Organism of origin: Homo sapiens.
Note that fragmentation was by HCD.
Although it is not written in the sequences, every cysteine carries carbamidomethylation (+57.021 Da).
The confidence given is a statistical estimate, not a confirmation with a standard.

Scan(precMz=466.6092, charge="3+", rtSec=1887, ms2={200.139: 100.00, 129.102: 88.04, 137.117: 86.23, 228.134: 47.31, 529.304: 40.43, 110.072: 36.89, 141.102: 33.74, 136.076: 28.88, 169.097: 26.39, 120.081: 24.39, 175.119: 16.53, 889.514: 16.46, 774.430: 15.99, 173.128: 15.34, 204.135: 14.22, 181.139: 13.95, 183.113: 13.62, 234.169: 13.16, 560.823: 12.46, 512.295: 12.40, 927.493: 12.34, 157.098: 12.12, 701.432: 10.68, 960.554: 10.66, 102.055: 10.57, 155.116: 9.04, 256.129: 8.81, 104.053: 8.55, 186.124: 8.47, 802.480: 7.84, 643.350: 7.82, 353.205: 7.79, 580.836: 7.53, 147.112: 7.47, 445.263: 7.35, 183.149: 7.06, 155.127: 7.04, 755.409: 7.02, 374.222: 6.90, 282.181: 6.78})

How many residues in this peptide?
It contains 15 residues.

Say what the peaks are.
y1-H2O	129.102
y1	147.112
y2-H2O	186.124
a2	200.139
y2	204.135
b2	228.134
internal PAS	256.129
internal IPA	282.181
y12^3+	353.205
y10^2+	445.263
y12^2+	529.304
y8	701.432
y9	802.480
y10	889.514
y11	960.554

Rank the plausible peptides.
  NIIPASTGAAKAVGK 99%